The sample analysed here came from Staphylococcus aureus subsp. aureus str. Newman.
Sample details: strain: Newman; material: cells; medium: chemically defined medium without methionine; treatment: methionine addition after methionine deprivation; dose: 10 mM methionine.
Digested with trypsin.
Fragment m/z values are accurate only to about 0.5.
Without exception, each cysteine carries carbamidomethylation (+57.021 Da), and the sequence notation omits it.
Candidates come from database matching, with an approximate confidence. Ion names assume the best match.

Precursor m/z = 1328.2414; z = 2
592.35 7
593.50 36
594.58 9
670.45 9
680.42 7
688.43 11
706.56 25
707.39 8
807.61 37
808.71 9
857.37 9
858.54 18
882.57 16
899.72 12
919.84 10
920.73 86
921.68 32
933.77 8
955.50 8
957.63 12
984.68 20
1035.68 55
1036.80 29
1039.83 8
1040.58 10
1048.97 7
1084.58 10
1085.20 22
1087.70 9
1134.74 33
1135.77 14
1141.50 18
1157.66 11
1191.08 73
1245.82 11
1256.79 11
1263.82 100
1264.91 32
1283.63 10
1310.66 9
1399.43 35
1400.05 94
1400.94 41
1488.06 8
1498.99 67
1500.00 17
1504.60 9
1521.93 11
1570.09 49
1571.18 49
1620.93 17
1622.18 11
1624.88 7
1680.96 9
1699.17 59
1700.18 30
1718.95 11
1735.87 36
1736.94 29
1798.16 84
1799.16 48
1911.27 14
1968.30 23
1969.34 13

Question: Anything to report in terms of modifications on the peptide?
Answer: Yes, modified as follows: a heavy SILAC label on K13 and a heavy SILAC label on R24.

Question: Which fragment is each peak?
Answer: {"593.50": "y_5", "706.56": "y_6", "807.61": "y_7", "920.73": "y_8", "1035.68": "y_9", "1134.74": "y_10", "1263.82": "y_11", "1400.05": "y_12", "1498.99": "y_13", "1570.09": "y_14", "1699.17": "y_15", "1798.16": "y_16", "899.72": "y_16(2+)", "1911.27": "y_17", "1968.30": "y_18", "984.68": "y_18(2+)", "1141.50": "y_21(2+)", "1191.08": "y_22(2+)", "688.43": "b_6", "858.54": "b_8", "957.63": "b_9", "1157.66": "b_11", "1256.79": "b_12", "1521.93": "b_14", "1620.93": "b_15", "1735.87": "b_16", "1245.82": "y_11-H2O", "670.45": "b_6-H2O", "1718.95": "b_16-NH3", "594.58": "y_5 M+1", "707.39": "y_6 M+1", "808.71": "y_7 M+1", "921.68": "y_8 M+1", "1036.80": "y_9 M+1", "1135.77": "y_10 M+1", "1264.91": "y_11 M+1", "1400.94": "y_12 M+1", "1500.00": "y_13 M+1", "1571.18": "y_14 M+1", "1700.18": "y_15 M+1", "1736.94": "b_16 M+1", "1799.16": "y_16 M+1", "1969.34": "y_18 M+1"}

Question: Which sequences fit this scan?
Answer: {"CDVIAEGIVEAVK(+8.01)EVDLTLPLVVR(+10.01)": "99%"}